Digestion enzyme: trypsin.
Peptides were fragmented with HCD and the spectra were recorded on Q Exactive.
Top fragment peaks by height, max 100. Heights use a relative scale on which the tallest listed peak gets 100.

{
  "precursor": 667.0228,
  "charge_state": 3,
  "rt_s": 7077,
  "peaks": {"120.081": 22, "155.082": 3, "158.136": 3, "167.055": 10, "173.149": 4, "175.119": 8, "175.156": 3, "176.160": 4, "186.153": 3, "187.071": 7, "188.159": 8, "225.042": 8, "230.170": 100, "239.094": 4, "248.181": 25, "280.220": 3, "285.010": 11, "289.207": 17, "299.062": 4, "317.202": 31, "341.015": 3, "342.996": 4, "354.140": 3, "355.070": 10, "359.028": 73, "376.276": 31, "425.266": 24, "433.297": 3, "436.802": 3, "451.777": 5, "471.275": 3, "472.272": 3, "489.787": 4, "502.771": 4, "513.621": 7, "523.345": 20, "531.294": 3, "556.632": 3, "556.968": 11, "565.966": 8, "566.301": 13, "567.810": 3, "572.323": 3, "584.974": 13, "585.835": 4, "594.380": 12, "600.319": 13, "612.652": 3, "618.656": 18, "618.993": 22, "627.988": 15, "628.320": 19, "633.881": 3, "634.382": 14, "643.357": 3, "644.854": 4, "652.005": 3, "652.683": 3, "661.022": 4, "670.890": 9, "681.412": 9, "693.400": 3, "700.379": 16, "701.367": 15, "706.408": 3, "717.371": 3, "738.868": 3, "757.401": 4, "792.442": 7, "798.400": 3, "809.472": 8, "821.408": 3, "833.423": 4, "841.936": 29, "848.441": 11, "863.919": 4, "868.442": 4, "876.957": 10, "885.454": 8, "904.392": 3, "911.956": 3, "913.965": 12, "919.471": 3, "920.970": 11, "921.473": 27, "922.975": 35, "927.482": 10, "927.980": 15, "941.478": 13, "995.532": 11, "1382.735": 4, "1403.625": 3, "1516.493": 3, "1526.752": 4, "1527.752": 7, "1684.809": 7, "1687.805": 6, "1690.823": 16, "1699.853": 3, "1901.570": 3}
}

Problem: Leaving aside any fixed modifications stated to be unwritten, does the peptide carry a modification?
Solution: Yes, the following: a TMT 6/10/11-plex tag on the N-terminus and a TMT 6/10/11-plex tag on K14.

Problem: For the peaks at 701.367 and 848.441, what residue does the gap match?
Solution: Observed 147.074, residue mass 147.068, matched to phenylalanine (F).

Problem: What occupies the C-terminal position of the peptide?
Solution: K, that is, lysine.

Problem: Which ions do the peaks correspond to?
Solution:
376.276 → y1 +K(tmt)
523.345 → y2 +F
594.380 → y3 +A
681.412 → y4 +S
809.472 → y5 +Q
995.532 → y7 +GE
700.379 → y10^2 +TFR
841.936 → y13^2 +PGE
317.202 → b1 +(tmt)-S
471.275 → b3 +PG
600.319 → b4 +E
701.367 → b5 +T
848.441 → b6 +F
502.771 → b7^2 +R
738.868 → b12^2
792.442 → y5-17
567.810 → y8-17^2
1382.735 → y10-17
833.423 → y13-17^2
289.207 → a1
572.323 → a4
661.022 → prec-18^3
120.081 → Imm-F
230.170 → tag ion

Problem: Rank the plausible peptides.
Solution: (tmt)-SPGETFRGEQSAFK(tmt)
Reliability: 0.90

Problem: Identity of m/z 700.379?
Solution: At m/z 700.379: y10^2, corresponding to the last 10 residues (TFRGEQSAFK), charge 2+.

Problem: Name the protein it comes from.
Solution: Trafficking protein particle complex subunit 14 (TRAPPC14, Q8WVR3), residues 197 to 210.